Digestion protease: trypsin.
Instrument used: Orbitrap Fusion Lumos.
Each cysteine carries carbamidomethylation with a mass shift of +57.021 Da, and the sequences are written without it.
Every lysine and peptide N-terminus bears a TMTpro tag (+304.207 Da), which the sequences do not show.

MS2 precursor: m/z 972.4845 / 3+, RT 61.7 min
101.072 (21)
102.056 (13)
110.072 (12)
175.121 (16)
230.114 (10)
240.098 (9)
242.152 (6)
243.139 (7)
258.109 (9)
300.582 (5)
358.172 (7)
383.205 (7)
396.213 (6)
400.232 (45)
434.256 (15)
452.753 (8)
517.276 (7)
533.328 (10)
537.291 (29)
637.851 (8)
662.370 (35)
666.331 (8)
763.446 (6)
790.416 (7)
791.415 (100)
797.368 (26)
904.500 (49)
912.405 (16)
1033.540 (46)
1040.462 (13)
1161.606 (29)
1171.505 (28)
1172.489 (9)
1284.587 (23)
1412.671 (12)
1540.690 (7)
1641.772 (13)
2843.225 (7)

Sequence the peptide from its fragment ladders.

Converting the precursor at m/z 972.4845 (3+) to neutral mass gives 2914.432 Da.

y ions: C-terminus first, starting mass water plus a proton (19.018):
y1 175.121: +156.103 = R
y3 400.232: +225.111 = a gap that may be P + Q (this step gives no order)
y4 537.291: +137.059 = H
y5 666.331: +129.040 = E
y6 797.368: +131.037 = M
y7 912.405: +115.037 = D
y8 1040.462: +128.057 = Q
y9 1171.505: +131.043 = M
y10 1284.587: +113.082 = L/I
y12 1540.690: +256.103 = perhaps Q + Q
Step from the final y ion to the whole peptide (MH+): 1374.75 = a gap of unknown composition

Beginning at a proton (1.007), read the b ions from the N-terminus:
b1 434.256: +433.249 = E with the terminal +304.21
b2 533.328: +99.072 = V
b3 662.370: +129.042 = E
b4 791.415: +129.045 = E
b5 904.500: +113.085 = L/I
b6 1033.540: +129.040 = E
b7 1161.606: +128.066 = Q

Between the cleavages of b 1161.606 and y 1540.690, by the precursor mass: 214.15 = a gap that may be L/I + T (this step gives no order)

The steps fix EVEELEQ[214.15][256.103]LMQDMEH[225.111]R, where a mass stands for residues that they leave open. L is written for L/I.

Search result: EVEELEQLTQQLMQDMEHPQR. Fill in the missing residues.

LT weighs 214.132, for the gap of 214.15.
QQ weighs 256.117, for the gap of 256.103.
PQ weighs 225.111, for the gap of 225.111.
Whole peptide: calculated 2914.413 Da, measured 2914.432.

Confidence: almost certain
Peak annotations: 101.072 imm. Q | 102.056 imm. E | 110.072 imm. H | 175.121 y1 | 230.114 int(TQ) | 240.098 int(EQ-H2O) | 242.152 int(QL) | 258.109 int(EQ) | 358.172 int(TQQ) | 383.205 y3-NH3 | 400.232 y3 | 434.256 b1 | 533.328 b2 | 537.291 y4 | 662.370 b3 | 666.331 y5 | 791.415 b4 | 797.368 y6 | 904.500 b5 | 912.405 y7 | 1033.540 b6 | 1040.462 y8 | 1161.606 b7 | 1171.505 y9 | 1284.587 y10 | 1540.690 y12 | 1641.772 y13